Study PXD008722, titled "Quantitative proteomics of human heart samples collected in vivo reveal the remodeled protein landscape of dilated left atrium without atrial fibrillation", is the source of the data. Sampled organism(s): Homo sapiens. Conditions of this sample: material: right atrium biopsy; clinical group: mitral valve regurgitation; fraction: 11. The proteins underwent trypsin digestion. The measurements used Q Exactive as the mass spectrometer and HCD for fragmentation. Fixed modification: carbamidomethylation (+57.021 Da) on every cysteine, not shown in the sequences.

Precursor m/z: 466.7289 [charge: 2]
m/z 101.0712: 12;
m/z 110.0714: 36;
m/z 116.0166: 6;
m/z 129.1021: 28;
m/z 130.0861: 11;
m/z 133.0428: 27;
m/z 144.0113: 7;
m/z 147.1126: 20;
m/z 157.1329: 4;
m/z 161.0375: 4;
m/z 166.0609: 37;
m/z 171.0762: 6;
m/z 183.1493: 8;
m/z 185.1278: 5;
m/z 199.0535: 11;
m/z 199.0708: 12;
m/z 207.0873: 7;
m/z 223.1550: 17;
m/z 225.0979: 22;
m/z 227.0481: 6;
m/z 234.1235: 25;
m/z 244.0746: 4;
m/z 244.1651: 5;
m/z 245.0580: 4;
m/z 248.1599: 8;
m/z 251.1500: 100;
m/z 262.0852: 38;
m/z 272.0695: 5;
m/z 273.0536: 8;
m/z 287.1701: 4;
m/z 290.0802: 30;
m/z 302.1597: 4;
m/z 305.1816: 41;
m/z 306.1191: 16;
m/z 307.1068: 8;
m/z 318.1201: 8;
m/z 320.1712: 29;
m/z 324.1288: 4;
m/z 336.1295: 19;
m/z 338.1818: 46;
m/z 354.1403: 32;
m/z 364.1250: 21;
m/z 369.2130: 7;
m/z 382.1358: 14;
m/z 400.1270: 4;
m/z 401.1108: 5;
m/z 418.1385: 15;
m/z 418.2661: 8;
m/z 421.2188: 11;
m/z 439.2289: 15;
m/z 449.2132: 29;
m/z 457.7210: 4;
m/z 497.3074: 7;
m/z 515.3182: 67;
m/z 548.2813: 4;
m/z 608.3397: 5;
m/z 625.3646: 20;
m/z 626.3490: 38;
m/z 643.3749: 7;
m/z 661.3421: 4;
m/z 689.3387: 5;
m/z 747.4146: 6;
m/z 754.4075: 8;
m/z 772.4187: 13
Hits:
#1 CQ[Deamidated]QPIGTK | 99%
Chemical formula: C38H65N11O14S | Precursor error: -0.1 ppm | Matched intensity: 42% | Bond coverage: 7 of 7 | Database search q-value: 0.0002 | Taxon: Homo sapiens | Order not shown by the fragments: none
Peak assignments: y5 = 515.3182, y3 = 305.1816, a2 = 262.0852, y6-NH3 = 626.3490, b2 = 290.0802, y1-H2O = 129.1021, a1 = 133.0428, y6-H2O = 625.3646, y1 = 147.1126, b3 = 418.1385, y7 = 772.4187, immonium Q = 101.0712, y1-NH3 = 130.0861, y2 = 248.1599, b2-NH3 = 273.0536, y4 = 418.2661, y7-H2O = 754.4075, y6 = 643.3749, y5-H2O = 497.3074, PIGT internal = 369.2130, b2-H2O = 272.0695, b3-NH3 = 401.1108, b3-H2O = 400.1270, y3-H2O = 287.1701, precursor-H2O++ = 457.7210